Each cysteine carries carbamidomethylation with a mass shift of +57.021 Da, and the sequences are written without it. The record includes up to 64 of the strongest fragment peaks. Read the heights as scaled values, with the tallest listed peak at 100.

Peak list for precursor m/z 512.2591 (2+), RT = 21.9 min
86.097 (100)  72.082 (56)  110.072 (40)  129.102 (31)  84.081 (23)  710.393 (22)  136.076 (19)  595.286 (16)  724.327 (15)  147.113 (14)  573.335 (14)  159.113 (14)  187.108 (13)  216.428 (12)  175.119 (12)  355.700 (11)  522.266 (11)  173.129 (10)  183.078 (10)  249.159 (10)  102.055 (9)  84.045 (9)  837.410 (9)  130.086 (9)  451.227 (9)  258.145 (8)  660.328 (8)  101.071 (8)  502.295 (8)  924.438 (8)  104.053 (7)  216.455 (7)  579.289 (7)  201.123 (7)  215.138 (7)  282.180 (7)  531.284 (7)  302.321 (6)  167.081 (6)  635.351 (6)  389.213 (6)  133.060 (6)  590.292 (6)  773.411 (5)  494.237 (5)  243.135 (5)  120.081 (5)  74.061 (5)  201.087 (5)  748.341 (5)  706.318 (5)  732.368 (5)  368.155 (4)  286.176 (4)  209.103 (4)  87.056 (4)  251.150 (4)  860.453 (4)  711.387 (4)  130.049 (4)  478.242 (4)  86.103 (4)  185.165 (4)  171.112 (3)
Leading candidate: VSLETAM[Oxidation]TR
Reliability: 99%
Theoretical neutral mass: 1022.5066 Da | Precursor mass error: -2.9 ppm | Matched intensity: 44% | Cleavages seen: 7 of 8 | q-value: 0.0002 | Protein: ornithine carbamoyltransferase (QR46_4600, A0A132NMX2) | Precursor neutral mass: 1022.504 Da | Residues the ladder does not order: A6-M7
Peak assignments:
86.097 (100) [immonium L/I]  72.082 (56) [immonium V]  110.072 (40) [?]  129.102 (31) [?]  84.081 (23) [?]  710.393 (22) [?]  136.076 (19) [?]  595.286 (16) [y5]  724.327 (15) [y6]  147.113 (14) [?]  573.335 (14) [?]  159.113 (14) [a2]  187.108 (13) [b2]  216.428 (12) [?]  175.119 (12) [y1]  355.700 (11) [?]  522.266 (11) [?]  173.129 (10) [?]  183.078 (10) [?]  249.159 (10) [?]  102.055 (9) [immonium E]  84.045 (9) [immonium E-H2O]  837.410 (9) [y7]  130.086 (9) [?]  451.227 (9) [?]  258.145 (8) [?]  660.328 (8) [y6-CH4SO]  101.071 (8) [?]  502.295 (8) [?]  924.438 (8) [y8]  104.053 (7) [immonium M]  216.455 (7) [?]  579.289 (7) [?]  201.123 (7) [?]  215.138 (7) [?]  282.180 (7) [b3-H2O]  531.284 (7) [y5-CH4SO]  302.321 (6) [?]  167.081 (6) [?]  635.351 (6) [?]  389.213 (6) [?]  133.060 (6) [?]  590.292 (6) [?]  773.411 (5) [y7-CH4SO]  494.237 (5) [y4]  243.135 (5) [?]  120.081 (5) [?]  74.061 (5) [immonium T]  201.087 (5) [?]  748.341 (5) [b7]  706.318 (5) [y6-H2O]  732.368 (5) [?]  368.155 (4) [?]  286.176 (4) [?]  209.103 (4) [?]  87.056 (4) [?]  251.150 (4) [?]  860.453 (4) [?]  711.387 (4) [?]  130.049 (4) [?]  478.242 (4) [?]  86.103 (4) [?]  185.165 (4) [?]  171.112 (3) [?]

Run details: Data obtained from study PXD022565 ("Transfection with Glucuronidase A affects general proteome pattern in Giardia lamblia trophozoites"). Sample species: Giardia duodenalis assemblage B. Sample conditions: strain: WBC6; material: trophozoites; genotype: wild type (untransfected); medium: modified TYI-S-33. Proteolytic enzyme: trypsin. Data were collected with HCD fragmentation on Q Exactive HF.